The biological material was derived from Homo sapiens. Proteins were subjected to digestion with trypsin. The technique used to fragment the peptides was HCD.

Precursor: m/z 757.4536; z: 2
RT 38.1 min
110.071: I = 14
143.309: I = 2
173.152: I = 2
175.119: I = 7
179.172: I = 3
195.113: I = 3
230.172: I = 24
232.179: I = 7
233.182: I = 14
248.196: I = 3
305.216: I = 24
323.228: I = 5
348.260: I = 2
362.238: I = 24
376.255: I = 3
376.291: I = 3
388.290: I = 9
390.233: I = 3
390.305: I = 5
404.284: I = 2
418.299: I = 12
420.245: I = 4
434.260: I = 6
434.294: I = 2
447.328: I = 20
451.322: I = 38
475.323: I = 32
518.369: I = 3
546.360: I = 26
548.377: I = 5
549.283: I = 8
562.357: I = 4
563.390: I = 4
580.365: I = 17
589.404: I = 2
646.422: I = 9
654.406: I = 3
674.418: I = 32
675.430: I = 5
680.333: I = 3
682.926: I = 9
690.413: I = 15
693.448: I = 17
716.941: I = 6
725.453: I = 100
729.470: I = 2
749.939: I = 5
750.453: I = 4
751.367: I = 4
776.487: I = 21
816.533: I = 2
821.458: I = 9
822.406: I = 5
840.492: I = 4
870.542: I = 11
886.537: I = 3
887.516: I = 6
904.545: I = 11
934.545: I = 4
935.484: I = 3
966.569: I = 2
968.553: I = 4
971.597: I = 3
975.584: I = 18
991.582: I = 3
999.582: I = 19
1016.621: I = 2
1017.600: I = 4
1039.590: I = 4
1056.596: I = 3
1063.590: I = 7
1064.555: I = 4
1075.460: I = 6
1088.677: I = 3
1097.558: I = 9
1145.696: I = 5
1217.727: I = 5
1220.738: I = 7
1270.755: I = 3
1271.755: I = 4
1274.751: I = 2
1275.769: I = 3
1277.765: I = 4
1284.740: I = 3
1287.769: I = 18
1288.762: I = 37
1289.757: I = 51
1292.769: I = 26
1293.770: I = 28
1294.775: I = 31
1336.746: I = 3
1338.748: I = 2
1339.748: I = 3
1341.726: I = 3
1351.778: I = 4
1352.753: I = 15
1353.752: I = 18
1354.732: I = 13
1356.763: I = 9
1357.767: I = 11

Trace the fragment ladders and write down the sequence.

Precursor m/z 757.4536, charge 2+, neutral mass 1512.893 Da.

The y ions, taken from the C-terminus, build up from water plus a proton (19.018):
y1 451.322: +432.304 = K(+304.21)
y2 580.365: +129.043 = E
y3 693.448: +113.083 = L/I
y4 840.492: +147.044 = M(+15.99)
y5 968.553: +128.061 = Q
y6 1039.590: +71.037 = A
Step from the last y ion to MH+: 474.31 = a gap that fits A + V, or G + L/I, after taking off the terminal +304.21 (order open)

b ladder, read from the N-terminal end, beginning with a proton (1.007):
b1 362.238: +361.231 = G with the terminal +304.21
b2 475.323: +113.085 = L/I
b3 546.360: +71.037 = A
b4 674.418: +128.058 = Q
b5 821.458: +147.040 = M(+15.99)
b6 934.545: +113.087 = L/I
b7 1063.590: +129.045 = E
From: last b ion; to: whole peptide (MH+ - H2O); difference: 432.30 = K(+304.21)

(+304.21)-GIAQM(+15.99)LEK(+304.21) matches; calculated mass 1512.883 Da. The steps do not tell L from I, so the letters chosen there are not shown by the ladders.

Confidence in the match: 0.99
Peaks accounted for: 305.22 is tag ion, 362.24 is b1, 434.29 is y1-17, 447.33 is a2, 451.32 is y1, 475.32 is b2, 518.37 is a3, 546.36 is b3, 562.36 is y2-18, 580.37 is y2, 646.42 is a4, 674.42 is b4, 675.43 is y3-18, 693.45 is y3, 725.45 is prec-64^2, 776.49 is y4-64, 821.46 is b5, 840.49 is y4, 870.54 is b6-64, 904.55 is y5-64, 934.55 is b6, 968.55 is y5, 975.58 is y6-64, 999.58 is b7-64, 1039.59 is y6, 1063.59 is b7, 1088.68 is y7-64